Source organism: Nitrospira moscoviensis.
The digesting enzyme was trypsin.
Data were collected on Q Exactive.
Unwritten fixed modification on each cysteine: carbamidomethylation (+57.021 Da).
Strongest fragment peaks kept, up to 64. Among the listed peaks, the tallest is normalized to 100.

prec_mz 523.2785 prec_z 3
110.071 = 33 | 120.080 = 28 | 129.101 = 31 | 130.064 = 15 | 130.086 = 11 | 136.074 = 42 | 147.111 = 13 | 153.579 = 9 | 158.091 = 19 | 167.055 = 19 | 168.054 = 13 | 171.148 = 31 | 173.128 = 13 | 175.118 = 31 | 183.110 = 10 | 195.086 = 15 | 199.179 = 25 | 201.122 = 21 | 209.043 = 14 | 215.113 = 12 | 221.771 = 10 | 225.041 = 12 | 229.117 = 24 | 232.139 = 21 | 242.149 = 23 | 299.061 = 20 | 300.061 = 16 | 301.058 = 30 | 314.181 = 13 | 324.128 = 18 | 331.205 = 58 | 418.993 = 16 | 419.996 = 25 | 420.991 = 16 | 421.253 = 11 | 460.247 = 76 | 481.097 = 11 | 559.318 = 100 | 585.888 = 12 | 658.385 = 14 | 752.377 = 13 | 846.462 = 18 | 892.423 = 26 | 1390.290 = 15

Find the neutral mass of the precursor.
1566.814 Da, found by subtracting 1.00728 from the m/z and multiplying the difference by 3.

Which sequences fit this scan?
IIGHEMAGTVVEVGR
Posterior probability: 99%
Close rivals: none

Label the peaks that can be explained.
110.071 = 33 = immonium H | 120.080 = 28 = unknown | 129.101 = 31 = unknown | 130.064 = 15 = unknown | 130.086 = 11 = unknown | 136.074 = 42 = unknown | 147.111 = 13 = unknown | 153.579 = 9 = unknown | 158.091 = 19 = y1-NH3 | 167.055 = 19 = unknown | 168.054 = 13 = unknown | 171.148 = 31 = unknown | 173.128 = 13 = internal TV-CO | 175.118 = 31 = y1 | 183.110 = 10 = internal TV-H2O | 195.086 = 15 = internal GH | 199.179 = 25 = a2 | 201.122 = 21 = internal TV | 209.043 = 14 = unknown | 215.113 = 12 = y2-NH3 | 221.771 = 10 = unknown | 225.041 = 12 = unknown | 229.117 = 24 = internal VE | 232.139 = 21 = y2 | 242.149 = 23 = unknown | 299.061 = 20 = unknown | 300.061 = 16 = unknown | 301.058 = 30 = unknown | 314.181 = 13 = y3-NH3 | 324.128 = 18 = internal GHE | 331.205 = 58 = y3 | 418.993 = 16 = unknown | 419.996 = 25 = unknown | 420.991 = 16 = unknown | 421.253 = 11 = b4 | 460.247 = 76 = y4 | 481.097 = 11 = unknown | 559.318 = 100 = y5 | 585.888 = 12 = unknown | 658.385 = 14 = y6 | 752.377 = 13 = b7 | 846.462 = 18 = unknown | 892.423 = 26 = b9-H2O | 1390.290 = 15 = unknown